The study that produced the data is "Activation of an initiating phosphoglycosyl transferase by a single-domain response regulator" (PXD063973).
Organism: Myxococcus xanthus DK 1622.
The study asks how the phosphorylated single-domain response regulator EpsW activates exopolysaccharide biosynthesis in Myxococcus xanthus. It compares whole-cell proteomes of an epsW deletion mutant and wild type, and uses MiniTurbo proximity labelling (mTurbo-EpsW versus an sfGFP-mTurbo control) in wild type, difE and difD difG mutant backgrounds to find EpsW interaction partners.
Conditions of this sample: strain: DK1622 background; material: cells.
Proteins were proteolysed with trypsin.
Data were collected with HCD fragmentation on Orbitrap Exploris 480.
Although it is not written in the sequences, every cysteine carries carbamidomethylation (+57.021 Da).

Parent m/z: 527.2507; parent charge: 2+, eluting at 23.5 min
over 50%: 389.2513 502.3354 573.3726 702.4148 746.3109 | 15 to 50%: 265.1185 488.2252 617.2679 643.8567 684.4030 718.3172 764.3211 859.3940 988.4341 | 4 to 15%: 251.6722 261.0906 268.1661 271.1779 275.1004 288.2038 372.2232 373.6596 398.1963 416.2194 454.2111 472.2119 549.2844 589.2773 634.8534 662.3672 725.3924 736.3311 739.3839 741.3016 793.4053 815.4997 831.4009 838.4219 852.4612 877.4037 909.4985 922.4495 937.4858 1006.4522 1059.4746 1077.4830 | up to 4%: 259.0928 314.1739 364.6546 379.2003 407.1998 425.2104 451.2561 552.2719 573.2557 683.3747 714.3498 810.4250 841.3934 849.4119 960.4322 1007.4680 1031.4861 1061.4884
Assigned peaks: 389.2513 (y3); 288.2038 (y2); 793.4053 (y6); 372.2232 (y3-NH3); 261.0906 (b2); 271.1779 (y2-NH3); 922.4495 (y7); 662.3672 (y5); 549.2844 (y4)
Possible identities:
1. MEMLCTLR - 0.99
Mods: only the fixed ones; Calculated monoisotopic mass: 1052.4817 Da; Precursor mass error: +4.9 ppm; Share of listed intensity explained: 15%; From protein: DUF1877 domain-containing protein (MXAN_1109, Q1DDA4); Location: 1-8; Precursor neutral mass: 1052.487 Da
Further peaks fit a co-eluting peptide: EYGREEIEAITLR, charge 3, m/z 526.94; its peaks: 502.3354 (y4); 573.3726 (y5); 702.4148 (y6); 764.3211 (b6); 815.4997 (y7); 877.4037 (b7); 1006.4522 (b8); 1077.4830 (b9)